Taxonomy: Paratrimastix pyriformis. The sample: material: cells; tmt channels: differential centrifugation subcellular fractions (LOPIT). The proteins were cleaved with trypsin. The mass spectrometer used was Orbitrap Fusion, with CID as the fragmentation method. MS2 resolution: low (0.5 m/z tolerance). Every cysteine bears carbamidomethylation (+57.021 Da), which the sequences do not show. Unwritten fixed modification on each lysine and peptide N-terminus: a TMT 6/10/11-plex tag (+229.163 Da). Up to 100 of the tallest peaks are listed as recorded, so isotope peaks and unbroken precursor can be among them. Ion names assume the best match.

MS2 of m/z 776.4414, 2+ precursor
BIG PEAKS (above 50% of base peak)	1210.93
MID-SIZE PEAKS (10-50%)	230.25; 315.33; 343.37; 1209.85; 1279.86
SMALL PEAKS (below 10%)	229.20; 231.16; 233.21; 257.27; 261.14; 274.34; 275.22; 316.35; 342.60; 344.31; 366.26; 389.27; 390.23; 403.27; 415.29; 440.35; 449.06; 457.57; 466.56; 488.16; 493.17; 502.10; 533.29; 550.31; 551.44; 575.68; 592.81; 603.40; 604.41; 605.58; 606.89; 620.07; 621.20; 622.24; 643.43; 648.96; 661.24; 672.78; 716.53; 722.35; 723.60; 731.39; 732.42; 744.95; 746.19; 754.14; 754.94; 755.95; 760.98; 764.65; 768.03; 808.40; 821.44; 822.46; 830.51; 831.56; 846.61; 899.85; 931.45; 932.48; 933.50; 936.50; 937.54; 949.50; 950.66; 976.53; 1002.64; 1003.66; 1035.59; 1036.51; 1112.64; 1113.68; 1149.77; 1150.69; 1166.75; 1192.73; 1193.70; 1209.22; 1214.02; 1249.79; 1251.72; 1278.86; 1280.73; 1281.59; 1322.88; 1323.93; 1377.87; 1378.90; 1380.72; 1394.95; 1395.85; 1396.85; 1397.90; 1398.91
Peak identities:
| m/z | ion |
|---|---|
| 274.34 | y2 +VR |
| 722.35 | y6 |
| 949.50 | y8 +QV |
| 1209.85 | y10 +PY |
| 605.58 | y10++ |
| 343.37 | b1 +I |
| 1278.86 | b9 |
| 315.33 | a1 |
Assignment: IPYQVTAFEVR (confidence 99%)
Mods: only the fixed ones | Molecular formula: C70[13C]4H115N16[15N]O19 | Share of listed intensity explained: 28% | Backbone bonds with an ion: 4 of 10 | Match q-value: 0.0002 | Organism: Paratrimastix pyriformis | Stretches of unproven order: P2-Y3, Q4-V5, T6-E9, V10-R11